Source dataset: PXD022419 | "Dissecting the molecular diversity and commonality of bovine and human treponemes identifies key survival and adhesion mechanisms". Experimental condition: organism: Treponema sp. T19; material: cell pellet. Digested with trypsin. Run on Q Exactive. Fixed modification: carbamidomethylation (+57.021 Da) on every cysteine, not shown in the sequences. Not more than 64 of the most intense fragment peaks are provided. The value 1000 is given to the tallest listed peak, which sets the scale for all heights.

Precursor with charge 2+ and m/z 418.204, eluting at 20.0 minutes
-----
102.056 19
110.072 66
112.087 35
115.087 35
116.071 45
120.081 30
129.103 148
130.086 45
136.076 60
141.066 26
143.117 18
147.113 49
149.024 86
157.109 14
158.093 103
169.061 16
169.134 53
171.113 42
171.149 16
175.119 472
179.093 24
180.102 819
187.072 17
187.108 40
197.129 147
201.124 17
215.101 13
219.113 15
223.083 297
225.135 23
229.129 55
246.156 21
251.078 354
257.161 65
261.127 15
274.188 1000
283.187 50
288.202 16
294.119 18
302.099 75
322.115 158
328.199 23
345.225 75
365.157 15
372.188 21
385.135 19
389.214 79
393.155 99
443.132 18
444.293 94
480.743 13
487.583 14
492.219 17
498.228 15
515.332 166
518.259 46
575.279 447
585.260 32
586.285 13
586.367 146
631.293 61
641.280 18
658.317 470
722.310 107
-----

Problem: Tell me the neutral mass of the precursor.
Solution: 834.393 Da = 2 × (m/z − 1.00728).

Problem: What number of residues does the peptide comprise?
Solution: A total of 7 residues.

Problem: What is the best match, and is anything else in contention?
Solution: LM[Oxidation]GEDVR (0.99)

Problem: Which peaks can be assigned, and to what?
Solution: 102.056 = imm(E) | 112.087 = imm(R-NH3) | 157.109 = y1-H2O+ | 158.093 = y1-NH3+ | 175.119 = y1+ | 197.129 = b2-CH4SO+ | 257.161 = y2-NH3+ | 261.127 = b2+ | 274.188 = y2+ | 302.099 = internal GED | 372.188 = y3-NH3+ | 389.214 = y3+ | 518.259 = y4+ | 575.279 = y5+ | 658.317 = y6-CH4SO+ | 722.310 = y6+

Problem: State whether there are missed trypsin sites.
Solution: No missed cleavages.